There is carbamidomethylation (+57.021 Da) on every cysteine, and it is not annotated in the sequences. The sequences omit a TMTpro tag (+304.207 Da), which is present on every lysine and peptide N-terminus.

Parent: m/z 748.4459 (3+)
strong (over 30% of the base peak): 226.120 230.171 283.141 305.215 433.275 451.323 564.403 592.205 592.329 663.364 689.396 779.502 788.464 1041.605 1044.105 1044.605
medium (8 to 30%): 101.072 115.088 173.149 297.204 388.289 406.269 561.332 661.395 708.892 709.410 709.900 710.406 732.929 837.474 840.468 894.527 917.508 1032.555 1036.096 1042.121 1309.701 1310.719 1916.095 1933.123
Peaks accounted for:
mz,ion
451.323,y1
564.403,y2
779.502,y4
894.527,y5
433.275,b1
561.332,b2
689.396,b3
788.464,b4
917.508,b5
732.929,b7^2
840.468,b9^2
661.395,a3
101.072,immonium Q
305.215,cleaved tag
Match: QQQVEKDSQIK
Probability correct: 0.99
Modified residues: only the fixed ones | Formula: C79[13C]21H170N20[15N]6O30 | Monoisotopic mass: 2242.3103 Da | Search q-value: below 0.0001 | Protein: Ras/Rap GTPase-activating protein SynGAP (Syngap1, F6SEU4) | Position in protein: 1247-1257 | Residues the ladder does not order: S8-Q9

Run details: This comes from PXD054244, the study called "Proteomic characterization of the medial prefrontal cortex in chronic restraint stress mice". The origin of the sample is Mus musculus. Sample conditions: material: medial prefrontal cortex. Peptides were produced with trypsin as the protease. Spectrometer: Orbitrap Fusion Lumos.